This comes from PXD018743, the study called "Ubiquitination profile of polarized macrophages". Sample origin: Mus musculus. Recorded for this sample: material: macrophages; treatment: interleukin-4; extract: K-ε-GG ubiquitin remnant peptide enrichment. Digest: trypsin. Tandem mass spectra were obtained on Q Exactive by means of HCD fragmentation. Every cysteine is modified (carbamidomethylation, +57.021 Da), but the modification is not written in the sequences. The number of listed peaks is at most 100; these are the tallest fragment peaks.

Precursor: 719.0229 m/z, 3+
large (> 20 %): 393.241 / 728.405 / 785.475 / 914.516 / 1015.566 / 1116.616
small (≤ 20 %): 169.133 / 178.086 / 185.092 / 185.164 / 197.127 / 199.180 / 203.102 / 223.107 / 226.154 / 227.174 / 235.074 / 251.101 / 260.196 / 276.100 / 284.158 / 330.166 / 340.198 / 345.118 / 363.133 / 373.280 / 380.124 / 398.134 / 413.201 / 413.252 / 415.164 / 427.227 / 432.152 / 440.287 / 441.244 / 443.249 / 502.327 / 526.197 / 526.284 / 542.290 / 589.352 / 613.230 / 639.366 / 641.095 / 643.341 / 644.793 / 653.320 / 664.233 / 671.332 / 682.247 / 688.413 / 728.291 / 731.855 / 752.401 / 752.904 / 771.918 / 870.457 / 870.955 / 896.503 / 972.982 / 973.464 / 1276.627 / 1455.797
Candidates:
1. YSM(ox)QSSPK(gg)TTEPVSELLK - 0.99
Modified residues: oxidation on M3 and a diglycine remnant of ubiquitin on K8
Precursor mass error: -2.1 ppm
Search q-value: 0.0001
From protein: Cathepsin D (Ctsd, P18242)
Organism: Mus musculus
Order not fixed by the main ion series: Y1-S2, P7-K8, L17-K18
Peak labels: 260.196 [y2] | 373.280 [y3] | 502.327 [y4] | 589.352 [y5] | 688.413 [y6] | 785.475 [y7] | 393.241 [y7²⁺] | 914.516 [y8] | 1015.566 [y9] | 1116.616 [y10] | 1455.797 [y12] | 728.405 [y12²⁺] | 771.918 [y13²⁺] | 251.101 [b2] | 398.134 [b3] | 526.197 [b4] | 613.230 [b5] | 896.503 [y8-H2O] | 870.457 [y15-H2O²⁺] | 870.955 [y15-NH3²⁺] | 380.124 [b3-H2O] | 682.247 [b6-H2O] | 223.107 [a2] | 169.133 [PV-CO internal] | 185.092 [SP internal] | 197.127 [PV internal] | 199.180 [LL-CO internal] | 203.102 [TT internal] | 227.174 [LL internal] | 235.074 [SM(ox) internal] | 276.100 [M(ox)Q internal] | 284.158 [PVS internal] | 330.166 [SEL internal] | 340.198 [PK(gg) internal] | 363.133 [SM(ox)Q internal] | 413.201 [EPVS internal] | 427.227 [SPK(gg) internal] | 441.244 [PK(gg)T internal] | 443.249 [SELL internal] | 526.284 [PVSEL internal] | 542.290 [PK(gg)TT internal] | 639.366 [PVSELL internal] | 671.332 [PK(gg)TTE internal]